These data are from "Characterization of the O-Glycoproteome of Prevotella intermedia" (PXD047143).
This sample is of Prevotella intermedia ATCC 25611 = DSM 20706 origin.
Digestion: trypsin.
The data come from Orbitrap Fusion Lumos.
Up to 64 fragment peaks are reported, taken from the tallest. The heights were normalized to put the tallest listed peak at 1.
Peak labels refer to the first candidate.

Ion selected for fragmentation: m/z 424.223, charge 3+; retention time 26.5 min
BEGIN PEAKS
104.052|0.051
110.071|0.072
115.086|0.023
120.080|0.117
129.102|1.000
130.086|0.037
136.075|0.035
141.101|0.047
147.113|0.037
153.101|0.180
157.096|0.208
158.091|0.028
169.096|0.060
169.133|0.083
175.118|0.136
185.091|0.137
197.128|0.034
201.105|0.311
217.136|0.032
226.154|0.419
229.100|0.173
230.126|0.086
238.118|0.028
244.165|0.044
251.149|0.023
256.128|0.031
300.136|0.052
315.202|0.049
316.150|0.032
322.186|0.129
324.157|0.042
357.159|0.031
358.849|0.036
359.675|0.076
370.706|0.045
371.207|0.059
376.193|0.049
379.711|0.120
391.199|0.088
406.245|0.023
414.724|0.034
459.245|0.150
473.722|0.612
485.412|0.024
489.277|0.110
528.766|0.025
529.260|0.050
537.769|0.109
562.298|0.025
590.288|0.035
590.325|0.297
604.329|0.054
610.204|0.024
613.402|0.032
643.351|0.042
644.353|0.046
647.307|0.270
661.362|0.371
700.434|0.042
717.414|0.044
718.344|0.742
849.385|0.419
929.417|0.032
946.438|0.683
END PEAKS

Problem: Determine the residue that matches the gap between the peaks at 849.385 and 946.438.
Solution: That is a gap of 97.053, so it matches proline (P) (residue mass 97.053).

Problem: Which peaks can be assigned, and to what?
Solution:
175.118: y1 +R
322.186: y2 +F
459.245: y3 +H
230.126: y3^2
590.288: y4 +M
647.307: y5 +G
324.157: y5^2
718.344: y6 +A
359.675: y6^2
849.385: y7 +M
946.438: y8 +P
473.722: y8^2
316.150: y8^3
537.769: y9^2 +K
358.849: y9^3
391.199: y10^3 +P
197.128: b2 +VP
158.091: y1-17
929.417: y8-17
529.260: y9-17^2
169.133: a2
201.105: int PM-28
226.154: int PK
229.100: int PM
300.136: int PMA
357.159: int PMAG
104.052: imm(M)
110.071: imm(H)
120.080: imm(F)

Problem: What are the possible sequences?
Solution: VPKPMAGMHFR
Confidence: firm, 99%